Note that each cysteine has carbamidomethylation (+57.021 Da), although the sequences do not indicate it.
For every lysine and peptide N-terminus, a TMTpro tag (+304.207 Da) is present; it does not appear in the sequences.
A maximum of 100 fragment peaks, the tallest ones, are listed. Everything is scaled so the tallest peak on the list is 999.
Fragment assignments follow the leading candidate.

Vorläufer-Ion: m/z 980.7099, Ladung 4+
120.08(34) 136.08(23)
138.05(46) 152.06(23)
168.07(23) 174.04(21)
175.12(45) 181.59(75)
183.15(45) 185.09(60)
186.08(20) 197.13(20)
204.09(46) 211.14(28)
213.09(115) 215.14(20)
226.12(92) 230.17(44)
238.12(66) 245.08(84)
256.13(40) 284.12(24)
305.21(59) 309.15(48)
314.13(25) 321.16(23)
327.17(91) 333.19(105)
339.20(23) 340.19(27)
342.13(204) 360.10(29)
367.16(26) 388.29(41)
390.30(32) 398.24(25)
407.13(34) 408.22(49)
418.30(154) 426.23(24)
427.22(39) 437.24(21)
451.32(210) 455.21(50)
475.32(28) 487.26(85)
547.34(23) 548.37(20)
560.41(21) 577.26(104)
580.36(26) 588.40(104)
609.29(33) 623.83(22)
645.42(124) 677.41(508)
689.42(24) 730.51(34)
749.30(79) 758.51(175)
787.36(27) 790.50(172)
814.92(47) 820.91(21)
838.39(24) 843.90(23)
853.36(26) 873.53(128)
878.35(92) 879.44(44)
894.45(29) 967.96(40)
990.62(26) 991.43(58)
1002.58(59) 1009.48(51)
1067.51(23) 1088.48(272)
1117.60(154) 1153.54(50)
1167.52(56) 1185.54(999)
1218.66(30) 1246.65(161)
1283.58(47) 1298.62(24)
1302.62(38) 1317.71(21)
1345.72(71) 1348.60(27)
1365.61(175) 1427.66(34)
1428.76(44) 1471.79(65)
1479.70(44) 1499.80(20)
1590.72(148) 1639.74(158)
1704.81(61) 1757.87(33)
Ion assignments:
mz,ion
175.12,y1 +R
333.19,y3 +AS
577.26,y5 +ED
749.30,y7 +GD
878.35,y8 +E
991.43,y9 +L
1088.48,y10 +P
1185.54,y11 +P
1298.62,y12 +I
1427.66,y13 +E
1639.74,y15 +PD
418.30,b1 +L
475.32,b2 +G
588.40,b3 +L
645.42,b4 +G
758.51,b5 +I
873.53,b6 +D
1002.58,b7 +E
1117.60,b8 +D
1246.65,b9 +E
1345.72,b10 +V
1167.52,y11-H2O
1428.76,b11-H3PO4
1499.80,b12-H3PO4
1757.87,b14-H3PO4
390.30,a1
560.41,a3
730.51,a5
1218.66,a9
183.15,internal IP-CO
185.09,internal PS
197.13,internal VP
211.14,internal IP
213.09,internal PD
238.12,internal PSA-H2O
245.08,internal DE
256.13,internal PSA
314.13,internal EPS
327.17,internal PSAA
339.20,internal AAVP
340.19,internal EIP
342.13,internal PDE
360.10,internal DED
426.23,internal PSAAV
437.24,internal EIPP
455.21,internal PDEI
609.29,internal PPLEGD
305.21,cleaved tag
Hits:
1) LGLGIDEDEVT[+79.9663]AEEPSAAVPDEIPPLEGDEDASR, confident, 98%
Mods: phosphorylation on T11 | Chemical formula: C157[13C]7H261N38[15N]2O68P | Calculated mass: 3918.8108 Da | Intensity explained: 60% | Cleavages seen: 21 of 33 | From protein: Heat shock protein HSP 90-beta (Hsp90ab1, P11499) | Protein's organism: Mus musculus | Observed mass: 3918.810 Da | Residues the ladder does not order: T11-V19, P20-D21, G28-D29, E30-D31, A32-S33

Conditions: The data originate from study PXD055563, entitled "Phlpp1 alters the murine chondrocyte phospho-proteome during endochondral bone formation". Sample origin: Mus musculus. Recorded for this sample: material: chondrocytes; extract: phosphopeptide enriched (Fe-NTA); fraction: 08. Protease for the digest: trypsin. Mass spectrometer used: Orbitrap Fusion Lumos.